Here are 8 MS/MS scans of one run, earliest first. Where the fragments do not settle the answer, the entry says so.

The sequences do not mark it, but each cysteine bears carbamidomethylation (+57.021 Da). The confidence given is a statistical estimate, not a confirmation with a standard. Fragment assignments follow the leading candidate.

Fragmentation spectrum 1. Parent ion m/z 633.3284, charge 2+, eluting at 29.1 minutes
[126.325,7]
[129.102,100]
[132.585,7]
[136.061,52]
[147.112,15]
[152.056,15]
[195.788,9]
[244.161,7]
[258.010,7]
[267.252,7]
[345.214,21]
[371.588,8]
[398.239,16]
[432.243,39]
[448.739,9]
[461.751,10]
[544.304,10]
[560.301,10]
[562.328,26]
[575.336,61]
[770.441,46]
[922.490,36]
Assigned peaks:
129.102,y1-H2O
147.112,y1
345.214,y3
398.239,b4-H3PO4
432.243,y4
560.301,y5
770.441,y7
Proposed peptide: KVTS(+79.97)PLQSPTK
Match probability: 90%
Could also be: KVT(+79.97)SPLQSPTK, 5%
Mods: phosphorylation on S4
Elemental formula: C52H93N14O20P
Precursor mass error: -0.5 ppm
Protein match: Pleckstrin homology domain-containing family A member 7 (PLEKHA7, Q6IQ23)
Position in protein: 900-910

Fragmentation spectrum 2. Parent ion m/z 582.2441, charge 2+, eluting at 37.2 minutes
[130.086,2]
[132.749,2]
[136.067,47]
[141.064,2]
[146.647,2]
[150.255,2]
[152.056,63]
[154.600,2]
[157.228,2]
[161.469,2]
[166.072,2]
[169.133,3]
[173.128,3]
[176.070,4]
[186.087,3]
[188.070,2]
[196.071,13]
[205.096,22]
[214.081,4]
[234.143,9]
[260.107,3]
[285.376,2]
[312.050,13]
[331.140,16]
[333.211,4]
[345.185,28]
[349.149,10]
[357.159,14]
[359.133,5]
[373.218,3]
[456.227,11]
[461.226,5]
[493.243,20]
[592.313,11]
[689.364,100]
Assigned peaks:
130.086,y1-NH3
214.081,b3-H3PO4
234.143,y2
260.107,int(VC)
333.211,y3
345.185,y6^2
357.159,int(PVC)
456.227,int(PVCV)
461.226,y8-H3PO4^2
493.243,y4
592.313,y5
689.364,y6
Proposed peptide: GSS(+79.97)YPVCVSK
Match probability: 95%
Mods: phosphorylation on S3
Elemental formula: C46H75N12O19PS
Precursor mass error: +0.6 ppm
Protein match: 2'-5'-oligoadenylate synthase 1 (OAS1, P00973)
Position in protein: 48-57

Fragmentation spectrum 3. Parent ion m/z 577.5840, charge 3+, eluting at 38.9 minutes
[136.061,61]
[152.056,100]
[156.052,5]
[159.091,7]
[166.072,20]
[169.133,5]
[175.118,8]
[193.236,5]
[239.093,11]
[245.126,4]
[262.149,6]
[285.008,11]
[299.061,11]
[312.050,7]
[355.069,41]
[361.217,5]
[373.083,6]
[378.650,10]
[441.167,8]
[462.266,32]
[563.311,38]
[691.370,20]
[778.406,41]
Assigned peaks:
159.091,imm W
175.118,y1
245.126,y2-NH3
262.149,y2
361.217,y3
462.266,y4
563.311,y5
691.370,y6
778.406,y7
Proposed peptide: WES(+79.97)QQDVSQTTVSR
Match probability: 98%
Mods: phosphorylation on S3
Elemental formula: C68H108N21O30P
Precursor mass error: -0.4 ppm
Protein match: Kinesin-like protein KIF13B (KIF13B, Q9NQT8)
Position in protein: 1408-1421

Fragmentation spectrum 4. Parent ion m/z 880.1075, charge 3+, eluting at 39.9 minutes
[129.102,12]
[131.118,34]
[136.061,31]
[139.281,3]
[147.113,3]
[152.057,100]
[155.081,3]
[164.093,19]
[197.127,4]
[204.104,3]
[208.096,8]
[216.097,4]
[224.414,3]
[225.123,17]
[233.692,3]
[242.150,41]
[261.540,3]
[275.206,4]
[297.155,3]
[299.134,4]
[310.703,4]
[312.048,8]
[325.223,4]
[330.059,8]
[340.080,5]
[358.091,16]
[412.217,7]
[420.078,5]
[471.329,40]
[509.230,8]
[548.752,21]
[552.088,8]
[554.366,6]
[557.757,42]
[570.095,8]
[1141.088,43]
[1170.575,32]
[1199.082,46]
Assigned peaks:
129.102,y1-H2O
147.113,y1
225.123,b2-NH3
242.150,b2
275.206,y2
299.134,int(PGGS)
325.223,int(PVK)
412.217,int(PGGSL)
471.329,y4
554.366,y5-H3PO4
1170.575,y11
1199.082,y24^2
Proposed peptide: LQPGGSLNANTSNTIASTSATT(+79.97)PVKK
Match probability: 50%

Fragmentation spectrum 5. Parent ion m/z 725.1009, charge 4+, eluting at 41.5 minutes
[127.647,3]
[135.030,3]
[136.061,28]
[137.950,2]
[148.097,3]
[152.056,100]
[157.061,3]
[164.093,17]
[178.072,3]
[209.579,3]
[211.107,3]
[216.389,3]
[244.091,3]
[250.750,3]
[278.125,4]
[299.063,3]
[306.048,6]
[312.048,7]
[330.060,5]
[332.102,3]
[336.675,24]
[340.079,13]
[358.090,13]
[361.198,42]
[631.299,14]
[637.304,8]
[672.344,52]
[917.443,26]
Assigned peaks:
157.061,b2-H2O
244.091,b3-H3PO4
336.675,y5^2
361.198,y2
637.304,b18^3
672.344,y5
917.443,y8
Proposed peptide: SSS(+79.97)PALKPKPNPPSPENTASSAPVDWR
Match probability: 20%
Could also be: SSSPALKPKPNPPS(+79.97)PENTASSAPVDWR, 20%; SS(+79.97)SPALKPKPNPPSPENTASSAPVDWR, 10%; S(+79.97)SSPALKPKPNPPSPENTASSAPVDWR, 10%

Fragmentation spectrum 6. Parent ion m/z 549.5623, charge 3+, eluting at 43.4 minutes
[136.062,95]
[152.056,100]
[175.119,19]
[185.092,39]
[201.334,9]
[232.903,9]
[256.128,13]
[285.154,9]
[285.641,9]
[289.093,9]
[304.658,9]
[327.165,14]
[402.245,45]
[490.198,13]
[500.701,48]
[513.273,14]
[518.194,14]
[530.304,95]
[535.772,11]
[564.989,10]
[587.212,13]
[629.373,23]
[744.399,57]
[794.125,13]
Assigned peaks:
175.119,y1
402.245,y3
513.273,y4-NH3
518.194,b5-H3PO4
530.304,y4
629.373,y5
744.399,y6
Proposed peptide: S(+79.97)M(+15.99)SDVSAEDVQNLR
Match probability: 65%
Could also be: SM(+15.99)S(+79.97)DVSAEDVQNLR, 15%; SM(+15.99)SDVS(+79.97)AEDVQNLR, 10%
Protein match: LIM domain only protein 7 (LMO7, Q8WWI1)
Position in protein: 704-717

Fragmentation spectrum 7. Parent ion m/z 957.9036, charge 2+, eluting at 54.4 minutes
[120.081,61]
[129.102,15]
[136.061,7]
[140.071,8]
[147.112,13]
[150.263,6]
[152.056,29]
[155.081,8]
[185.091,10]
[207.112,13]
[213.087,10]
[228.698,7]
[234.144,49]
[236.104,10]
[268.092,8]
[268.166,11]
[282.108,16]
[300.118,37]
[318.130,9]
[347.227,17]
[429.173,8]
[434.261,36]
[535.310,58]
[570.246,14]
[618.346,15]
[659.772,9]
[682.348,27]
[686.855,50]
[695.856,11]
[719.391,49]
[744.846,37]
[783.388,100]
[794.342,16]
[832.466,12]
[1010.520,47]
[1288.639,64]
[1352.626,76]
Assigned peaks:
120.081,imm F
129.102,y1-H2O
147.112,y1
213.087,b2-H2O
234.144,y2
300.118,b3-H2O
318.130,b3
347.227,y3
434.261,y4
535.310,y5
618.346,y6-CH4SO
682.348,y6
719.391,y7-CH4SO
783.388,y7
1010.520,y9
1352.626,y13-H3PO4
Proposed peptide: ETSFGS(+79.97)SENITM(+15.99)TSLSK
Match probability: 75%
Could also be: ETSFGSS(+79.97)ENITM(+15.99)TSLSK, 25%
Protein match: Synergin gamma (SYNRG, Q9UMZ2)
Position in protein: 930-946

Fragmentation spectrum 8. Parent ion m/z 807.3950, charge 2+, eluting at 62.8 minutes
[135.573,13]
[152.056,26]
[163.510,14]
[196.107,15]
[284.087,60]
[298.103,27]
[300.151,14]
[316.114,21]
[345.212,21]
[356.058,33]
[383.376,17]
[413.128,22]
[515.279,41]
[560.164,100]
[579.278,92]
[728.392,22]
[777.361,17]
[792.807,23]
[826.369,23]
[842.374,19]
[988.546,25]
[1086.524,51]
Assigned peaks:
298.103,b3-H2O
316.114,b3
345.212,y3
728.392,y7-H3PO4
826.369,y7
988.546,y9-H3PO4
1086.524,y9
Proposed peptide: EADLVFISVNT(+79.97)PTK
Match probability: 55%
Could also be: EADLVFIS(+79.97)VNTPTK, 30%
Protein match: UDP-glucose 6-dehydrogenase (UGDH, O60701)
Position in protein: 81-94

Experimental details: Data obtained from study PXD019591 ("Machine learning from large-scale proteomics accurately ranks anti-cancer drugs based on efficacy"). Sample: Homo sapiens. Conditions of this sample: material: cancer cell line. Protease for the digest: trypsin. The instrument was Q Exactive Plus.